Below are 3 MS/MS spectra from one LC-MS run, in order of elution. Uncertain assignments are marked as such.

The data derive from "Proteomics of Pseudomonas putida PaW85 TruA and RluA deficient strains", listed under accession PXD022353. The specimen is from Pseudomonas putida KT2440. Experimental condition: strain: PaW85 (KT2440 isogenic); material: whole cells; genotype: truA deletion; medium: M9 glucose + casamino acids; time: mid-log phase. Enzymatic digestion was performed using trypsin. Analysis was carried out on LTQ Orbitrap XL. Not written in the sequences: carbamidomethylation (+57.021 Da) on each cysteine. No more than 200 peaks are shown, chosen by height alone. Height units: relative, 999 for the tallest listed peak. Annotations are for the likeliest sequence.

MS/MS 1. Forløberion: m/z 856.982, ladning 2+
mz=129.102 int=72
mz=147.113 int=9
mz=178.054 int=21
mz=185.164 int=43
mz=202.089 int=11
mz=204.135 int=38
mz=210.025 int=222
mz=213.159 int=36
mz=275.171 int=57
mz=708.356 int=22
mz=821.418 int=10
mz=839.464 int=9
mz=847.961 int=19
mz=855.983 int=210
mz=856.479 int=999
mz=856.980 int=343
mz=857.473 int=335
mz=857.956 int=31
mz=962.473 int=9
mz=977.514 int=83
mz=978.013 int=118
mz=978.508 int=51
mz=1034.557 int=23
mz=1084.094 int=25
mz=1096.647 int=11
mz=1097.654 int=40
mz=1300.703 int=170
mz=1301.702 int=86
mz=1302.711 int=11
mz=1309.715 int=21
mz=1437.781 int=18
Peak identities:
* 856.479 = precursor++ M+1
* 856.980 = precursor++ M+2
* 855.983 = precursor++
* 129.102 = y1-H2O
* 275.171 = y3
* 185.164 = a2
* 204.135 = y2
* 213.159 = b2
* 708.356 = b7-H2O
* 147.113 = y1
* 839.464 = b8
Match: VLEQAQGIRELAQAGK picked at isotope +2
How sure: good
Calculated mass: 1709.9424 Da
Protein's organism: Pseudomonas putida
Precursor neutral mass: 1711.949 Da (M+2 peak)
Stretches of unproven order: V1-L2, E3-I8, R9-Q13

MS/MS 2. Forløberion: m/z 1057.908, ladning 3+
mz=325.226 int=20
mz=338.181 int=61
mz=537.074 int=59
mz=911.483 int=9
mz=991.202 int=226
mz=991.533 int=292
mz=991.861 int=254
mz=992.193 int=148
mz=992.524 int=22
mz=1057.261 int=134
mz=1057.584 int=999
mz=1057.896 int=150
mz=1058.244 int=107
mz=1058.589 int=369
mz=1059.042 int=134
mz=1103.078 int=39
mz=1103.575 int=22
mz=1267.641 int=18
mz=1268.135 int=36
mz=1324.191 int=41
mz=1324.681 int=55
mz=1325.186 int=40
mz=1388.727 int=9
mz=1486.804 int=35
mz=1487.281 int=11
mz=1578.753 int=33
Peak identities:
* 991.533 = y26+++ M+1
* 991.861 = y26+++ M+2
* 991.202 = y26+++
* 992.193 = y26+++ M+3
* 338.181 = y2
* 1324.191 = y23++
* 1103.078 = y19++
* 1268.135 = y22++ M+1
* 1103.575 = y19++ M+1
* 325.226 = PVK internal
* 1267.641 = y22++
Match: VVPVKIEEAPVKGGRPYLVCNGLLQDYR picked at isotope +2
How sure: speculative
Other contenders: VVPVKIEEAPVKGGRPYLVCN[+0.9840]GLLQDYR picked at isotope +1 - speculative
Precursor neutral mass: 3170.702 Da (M+2 peak)

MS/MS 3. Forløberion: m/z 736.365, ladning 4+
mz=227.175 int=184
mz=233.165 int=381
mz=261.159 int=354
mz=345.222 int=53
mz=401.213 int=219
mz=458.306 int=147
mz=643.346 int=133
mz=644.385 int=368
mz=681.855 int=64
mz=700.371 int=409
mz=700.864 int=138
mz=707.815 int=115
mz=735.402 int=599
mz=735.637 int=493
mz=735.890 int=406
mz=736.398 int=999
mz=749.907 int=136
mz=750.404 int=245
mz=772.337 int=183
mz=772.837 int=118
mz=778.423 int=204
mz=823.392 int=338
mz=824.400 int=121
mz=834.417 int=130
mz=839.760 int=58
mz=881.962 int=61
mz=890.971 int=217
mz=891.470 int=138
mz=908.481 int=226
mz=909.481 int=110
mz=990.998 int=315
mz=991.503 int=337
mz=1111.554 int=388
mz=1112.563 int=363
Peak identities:
* 233.165 = a2
* 261.159 = b2
* 823.392 = y7
* 401.213 = y3
* 772.337 = y13++
* 824.400 = y7 M+1
* 772.837 = y13++ M+1
* 707.815 = y12++
Match: FILPLVEATGADGIELNFGCPHGMPER picked at isotope +2
How sure: tentative
Precursor neutral mass: 2941.431 Da (M+2 peak)